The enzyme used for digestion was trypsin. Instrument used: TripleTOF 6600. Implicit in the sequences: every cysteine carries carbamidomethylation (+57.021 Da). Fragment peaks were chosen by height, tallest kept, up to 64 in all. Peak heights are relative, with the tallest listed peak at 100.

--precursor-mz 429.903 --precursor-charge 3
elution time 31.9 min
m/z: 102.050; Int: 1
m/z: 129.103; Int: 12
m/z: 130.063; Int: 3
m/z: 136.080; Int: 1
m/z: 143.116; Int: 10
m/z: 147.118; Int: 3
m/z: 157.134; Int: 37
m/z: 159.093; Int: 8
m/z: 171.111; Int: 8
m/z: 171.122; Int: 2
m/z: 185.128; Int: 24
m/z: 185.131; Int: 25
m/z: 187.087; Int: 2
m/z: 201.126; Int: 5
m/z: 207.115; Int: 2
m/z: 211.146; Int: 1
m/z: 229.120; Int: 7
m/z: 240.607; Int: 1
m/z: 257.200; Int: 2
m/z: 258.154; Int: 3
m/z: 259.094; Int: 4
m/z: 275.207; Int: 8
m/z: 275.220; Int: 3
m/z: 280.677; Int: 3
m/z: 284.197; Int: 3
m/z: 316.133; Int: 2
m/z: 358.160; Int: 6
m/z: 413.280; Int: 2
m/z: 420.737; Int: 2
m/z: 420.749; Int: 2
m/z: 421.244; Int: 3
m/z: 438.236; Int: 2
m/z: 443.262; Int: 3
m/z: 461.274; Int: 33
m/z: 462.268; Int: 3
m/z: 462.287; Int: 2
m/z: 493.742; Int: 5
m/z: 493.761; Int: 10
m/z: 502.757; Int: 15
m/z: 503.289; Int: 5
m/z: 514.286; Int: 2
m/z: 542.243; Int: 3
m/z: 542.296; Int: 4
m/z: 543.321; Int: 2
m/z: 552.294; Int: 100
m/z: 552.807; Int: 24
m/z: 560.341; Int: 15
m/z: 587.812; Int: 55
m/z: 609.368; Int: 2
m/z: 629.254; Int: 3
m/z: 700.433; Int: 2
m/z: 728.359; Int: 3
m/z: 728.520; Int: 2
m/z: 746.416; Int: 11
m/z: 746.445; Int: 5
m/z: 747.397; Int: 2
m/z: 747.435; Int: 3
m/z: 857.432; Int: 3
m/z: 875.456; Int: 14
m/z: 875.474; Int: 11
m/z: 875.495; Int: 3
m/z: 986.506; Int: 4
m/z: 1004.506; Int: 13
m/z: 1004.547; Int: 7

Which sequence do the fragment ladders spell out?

Precursor record: m/z 429.903 | charge 3+ | neutral mass 1286.687 Da.

y-ion ladder, read starting at the C-terminus, from H2O plus a proton (19.018):
y2 275.207: +256.189 = perhaps K + K
y ion 461.274: +186.067 = a gap, perhaps W, or A + D, or E + G
y ion 560.341: +99.067 = V
y ion 746.416: +186.075 = W
y ion 875.456: +129.040 = E
y ion 1004.506: +129.050 = E
Final y -> MH+: 283.19 = unidentified residues

b ladder, read from the N-terminal end, beginning with a proton (1.007):
b2 185.128: +184.121 = a gap, perhaps A + L/I
b3 284.197: +99.069 = V
b5 542.296: +258.099 = perhaps E + E
b6 728.359: +186.063 = W

What the steps support is [184.121]VEEWV[186.067][256.189]; they leave the rest open.

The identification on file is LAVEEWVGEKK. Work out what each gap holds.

184.121 = LA (calculated 184.121)
186.067 = GE (calculated 186.064)
256.189 = KK (calculated 256.190)
Its calculated mass is 1286.687 Da, and the precursor gives 1286.687.

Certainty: 99%
Assigned peaks: {"552.294": "y(9)++", "587.812": "y(10)++", "157.134": "a(2)+", "461.274": "y(4)+", "185.128": "b(2)+", "560.341": "y(5)+", "502.757": "y(8)++", "875.456": "y(7)+", "1004.506": "y(8)+", "129.103": "y(1)-H2O+", "746.416": "y(6)+", "143.116": "internal AV-CO", "159.093": "imm. W", "171.111": "internal AV", "275.207": "y(2)+", "229.120": "internal VE", "358.160": "internal VEE", "201.126": "internal VE-CO", "493.742": "y(8)-H2O++", "542.296": "b(5)+", "259.094": "internal EE", "986.506": "y(8)-H2O+", "284.197": "b(3)+", "857.432": "y(7)-H2O+", "280.677": "y(5)++", "443.262": "y(4)-H2O+", "728.359": "b(6)+", "257.200": "y(2)-H2O+", "316.133": "internal EW", "438.236": "y(7)++", "514.286": "a(5)+", "543.321": "y(5)-NH3+"}